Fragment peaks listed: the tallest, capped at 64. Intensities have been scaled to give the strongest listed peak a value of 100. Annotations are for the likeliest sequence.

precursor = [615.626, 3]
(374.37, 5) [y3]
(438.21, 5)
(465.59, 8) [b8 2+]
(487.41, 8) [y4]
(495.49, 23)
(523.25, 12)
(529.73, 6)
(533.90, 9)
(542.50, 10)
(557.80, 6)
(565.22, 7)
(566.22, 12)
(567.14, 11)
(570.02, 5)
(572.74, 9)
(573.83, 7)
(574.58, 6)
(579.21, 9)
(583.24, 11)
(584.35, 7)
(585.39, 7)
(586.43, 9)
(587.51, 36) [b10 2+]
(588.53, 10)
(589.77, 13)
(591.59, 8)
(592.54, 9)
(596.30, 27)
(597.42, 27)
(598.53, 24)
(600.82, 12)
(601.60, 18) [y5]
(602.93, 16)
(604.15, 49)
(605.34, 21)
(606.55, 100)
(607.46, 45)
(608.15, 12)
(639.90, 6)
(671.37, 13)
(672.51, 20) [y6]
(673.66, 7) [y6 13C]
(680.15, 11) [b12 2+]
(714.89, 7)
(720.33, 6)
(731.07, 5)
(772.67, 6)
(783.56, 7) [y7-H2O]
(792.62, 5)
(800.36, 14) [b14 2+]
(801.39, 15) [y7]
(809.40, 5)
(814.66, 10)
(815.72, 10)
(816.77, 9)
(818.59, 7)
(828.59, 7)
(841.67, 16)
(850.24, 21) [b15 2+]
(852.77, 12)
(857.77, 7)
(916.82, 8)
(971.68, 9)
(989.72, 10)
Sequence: IREGNEDDDEANLQVK (0.99)
Molecular formula: C74H121N23O32
Share of listed intensity explained: 19%
Bond coverage: 8 of 15
Taxon: Selaginella moellendorffii
Measured neutral mass: 1843.856 Da
Order not shown by the fragments: I1-D8

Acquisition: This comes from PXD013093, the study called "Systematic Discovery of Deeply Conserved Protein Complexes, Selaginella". The biological source of the sample is Selaginella moellendorffii. Proteolytic enzyme: trypsin. Analysis was carried out on Orbitrap Fusion Lumos. Fragment tolerance: 0.5 m/z.